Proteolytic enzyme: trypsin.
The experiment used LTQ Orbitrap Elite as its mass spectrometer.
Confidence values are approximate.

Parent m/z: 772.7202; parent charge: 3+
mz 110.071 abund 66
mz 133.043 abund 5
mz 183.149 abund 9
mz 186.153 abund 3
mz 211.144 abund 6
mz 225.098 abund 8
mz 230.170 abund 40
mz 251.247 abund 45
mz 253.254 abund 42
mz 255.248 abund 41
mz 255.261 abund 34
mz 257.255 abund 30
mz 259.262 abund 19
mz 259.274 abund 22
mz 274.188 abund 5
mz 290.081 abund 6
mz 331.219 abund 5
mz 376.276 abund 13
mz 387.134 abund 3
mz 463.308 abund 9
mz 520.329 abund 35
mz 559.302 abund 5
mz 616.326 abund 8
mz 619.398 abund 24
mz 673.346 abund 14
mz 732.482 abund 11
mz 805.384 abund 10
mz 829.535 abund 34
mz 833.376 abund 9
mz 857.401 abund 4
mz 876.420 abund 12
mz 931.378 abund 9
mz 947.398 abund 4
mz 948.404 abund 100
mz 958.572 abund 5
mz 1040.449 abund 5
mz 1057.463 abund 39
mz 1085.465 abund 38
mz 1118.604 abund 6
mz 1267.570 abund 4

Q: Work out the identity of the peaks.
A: 376.276 [y1], 463.308 [y2], 520.329 [y3], 619.398 [y4], 732.482 [y5], 829.535 [y6], 958.572 [y7], 1118.604 [y8], 331.219 [b1], 559.302 [b3], 616.326 [b4], 673.346 [b5], 833.376 [b6], 948.404 [b7], 1085.465 [b8], 931.378 [b7-NH3], 805.384 [a6], 1057.463 [a8], 183.149 [int PL-CO], 211.144 [int PL], 290.081 [int C(cam)E], 387.134 [int C(cam)EP], 110.071 [Imm-H], 133.043 [Imm-C(cam)], 230.170 [tag ion]

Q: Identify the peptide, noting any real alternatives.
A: (tmt)-TNNGGC(cam)DHIC(cam)EPLVGSK(tmt), 99%